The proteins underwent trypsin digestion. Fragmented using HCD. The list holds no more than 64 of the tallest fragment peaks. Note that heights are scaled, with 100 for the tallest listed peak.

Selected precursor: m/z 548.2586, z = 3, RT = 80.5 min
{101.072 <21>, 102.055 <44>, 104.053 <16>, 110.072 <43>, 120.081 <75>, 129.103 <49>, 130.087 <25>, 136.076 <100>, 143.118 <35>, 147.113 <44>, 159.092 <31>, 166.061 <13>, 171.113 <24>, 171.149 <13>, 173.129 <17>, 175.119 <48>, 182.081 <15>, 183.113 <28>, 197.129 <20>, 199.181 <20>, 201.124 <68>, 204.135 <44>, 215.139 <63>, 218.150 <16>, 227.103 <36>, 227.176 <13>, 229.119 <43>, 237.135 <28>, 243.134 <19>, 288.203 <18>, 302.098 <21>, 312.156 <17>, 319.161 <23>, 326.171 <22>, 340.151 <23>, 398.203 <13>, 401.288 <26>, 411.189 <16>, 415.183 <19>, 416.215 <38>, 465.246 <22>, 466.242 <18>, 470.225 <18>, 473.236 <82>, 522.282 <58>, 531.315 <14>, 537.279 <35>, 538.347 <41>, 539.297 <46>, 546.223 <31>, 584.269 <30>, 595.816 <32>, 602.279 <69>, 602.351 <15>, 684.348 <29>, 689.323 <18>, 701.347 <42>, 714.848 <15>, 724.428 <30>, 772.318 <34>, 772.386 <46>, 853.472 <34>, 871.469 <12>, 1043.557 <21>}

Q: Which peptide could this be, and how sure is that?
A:
1. LDADMPEVAVEGPN(+0.98)GK	very high

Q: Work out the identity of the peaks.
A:
147.113 y(1)
204.135 y(2)
319.161 y(3)
416.215 y(4)
473.236 y(5)
602.279 y(6)
701.347 y(7)
772.386 y(8)
229.119 b(2)
415.183 b(4)
546.223 b(5)
772.318 b(7)
129.103 y(1)-H2O
130.087 y(1)-NH3
398.203 y(4)-H2O
584.269 y(6)-H2O
201.124 a(2)
302.098 internal DAD
326.171 internal PEV
102.055 imm(E)
104.053 imm(M)

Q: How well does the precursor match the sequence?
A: Calculation gives m/z 548.2591, hence an error of -1.0 ppm.

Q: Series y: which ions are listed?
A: y1, y2, y3, y4, y5, y6, y7 and y8.

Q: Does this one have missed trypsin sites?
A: There are none.

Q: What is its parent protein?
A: Neuroblast differentiation-associated protein AHNAK (AHNAK, Q09666), residues 2353 to 2368.